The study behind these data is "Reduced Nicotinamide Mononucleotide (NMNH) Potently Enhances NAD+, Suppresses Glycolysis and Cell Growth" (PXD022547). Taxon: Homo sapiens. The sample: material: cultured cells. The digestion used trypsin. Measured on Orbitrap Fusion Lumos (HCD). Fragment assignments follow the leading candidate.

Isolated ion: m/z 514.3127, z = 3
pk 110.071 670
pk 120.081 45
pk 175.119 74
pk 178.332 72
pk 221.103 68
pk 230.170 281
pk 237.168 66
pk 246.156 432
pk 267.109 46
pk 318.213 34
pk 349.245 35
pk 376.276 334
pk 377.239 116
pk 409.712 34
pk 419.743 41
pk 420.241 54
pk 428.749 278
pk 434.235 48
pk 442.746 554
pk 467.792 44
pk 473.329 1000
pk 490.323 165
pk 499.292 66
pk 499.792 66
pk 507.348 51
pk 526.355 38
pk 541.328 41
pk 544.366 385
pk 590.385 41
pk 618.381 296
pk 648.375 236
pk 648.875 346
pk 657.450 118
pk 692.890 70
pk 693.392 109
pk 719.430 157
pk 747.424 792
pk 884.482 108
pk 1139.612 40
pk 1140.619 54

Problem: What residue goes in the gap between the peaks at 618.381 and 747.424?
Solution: The separation is 129.043, consistent with glutamate (E) at residue mass 129.043.

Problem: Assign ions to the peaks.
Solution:
H immonium	110.071
F immonium	120.081
cleaved tag	230.170
y2(2+)	237.168
internal EH	267.109
a1	349.245
y1	376.276
b1	377.239
b5-17(2+)	434.235
b5(2+)	442.746
y2	473.329
b2	490.323
b6(2+)	499.292
b6(2+) 13C	499.792
y3-18	526.355
y3	544.366
a3	590.385
b3	618.381
y4	657.450
a4	719.430
b4	747.424
b5	884.482

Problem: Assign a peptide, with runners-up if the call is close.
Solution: [+229.1629]-FLQEHLAPK[+229.1629] - very high, 99%

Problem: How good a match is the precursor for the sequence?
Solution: The error is -1.1 ppm, given a calculated m/z of 514.3132.